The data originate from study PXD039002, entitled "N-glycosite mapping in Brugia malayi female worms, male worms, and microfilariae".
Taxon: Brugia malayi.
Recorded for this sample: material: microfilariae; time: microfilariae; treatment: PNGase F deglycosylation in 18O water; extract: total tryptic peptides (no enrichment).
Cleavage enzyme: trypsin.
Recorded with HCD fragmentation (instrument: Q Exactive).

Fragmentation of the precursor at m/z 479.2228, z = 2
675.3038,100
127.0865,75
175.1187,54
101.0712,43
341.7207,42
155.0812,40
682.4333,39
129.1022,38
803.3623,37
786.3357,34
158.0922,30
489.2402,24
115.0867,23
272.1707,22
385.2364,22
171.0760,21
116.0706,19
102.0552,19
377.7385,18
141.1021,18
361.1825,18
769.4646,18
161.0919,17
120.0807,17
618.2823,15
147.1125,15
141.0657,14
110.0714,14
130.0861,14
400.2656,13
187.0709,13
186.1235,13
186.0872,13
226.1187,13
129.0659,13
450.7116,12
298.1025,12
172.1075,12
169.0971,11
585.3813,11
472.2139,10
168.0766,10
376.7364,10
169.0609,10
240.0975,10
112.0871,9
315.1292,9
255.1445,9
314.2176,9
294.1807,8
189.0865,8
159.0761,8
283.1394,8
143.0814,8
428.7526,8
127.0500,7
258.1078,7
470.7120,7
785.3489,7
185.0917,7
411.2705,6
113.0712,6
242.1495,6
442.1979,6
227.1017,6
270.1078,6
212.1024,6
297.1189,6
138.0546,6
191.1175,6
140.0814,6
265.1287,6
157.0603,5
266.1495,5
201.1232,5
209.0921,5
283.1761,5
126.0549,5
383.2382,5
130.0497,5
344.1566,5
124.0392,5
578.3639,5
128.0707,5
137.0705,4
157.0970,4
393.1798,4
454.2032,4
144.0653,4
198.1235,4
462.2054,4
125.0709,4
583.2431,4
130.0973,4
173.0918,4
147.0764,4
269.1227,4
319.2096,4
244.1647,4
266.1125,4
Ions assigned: Q immonium = 101.0712; E immonium = 102.0552; R-NH3 immonium = 112.0871; a2 = 127.0865; b2-H2O = 137.0705; b2 = 155.0812; y1-NH3 = 158.0922; y1 = 175.1187; a3 = 255.1445; b3-H2O = 265.1287; b3-NH3 = 266.1125; b3 = 283.1394; int(QGE-H2O) = 297.1189; int(QGE) = 315.1292; y3-NH3 = 344.1566; y3 = 361.1825; y7-H2O 2+ = 393.1798; y8-NH3 2+ = 442.1979; y8 2+ = 450.7116; p-NH3 2+ = 470.7120; y4-NH3 = 472.2139; y4 = 489.2402; y5 = 618.2823; y6 = 675.3038; y7-H2O = 785.3489; y7-NH3 = 786.3357; y7 = 803.3623
Peptide: GPQGEQGER
Confidence: 0.99
Other candidates: none found
Modified residues: none
Elemental formula: C37H60N14O16
Calculated mass: 956.4312 Da
Mass error: -0.1 ppm
Matched intensity: 44%
Backbone bonds with an ion: 7 of 8
Peptide ends: one end was not made by the enzyme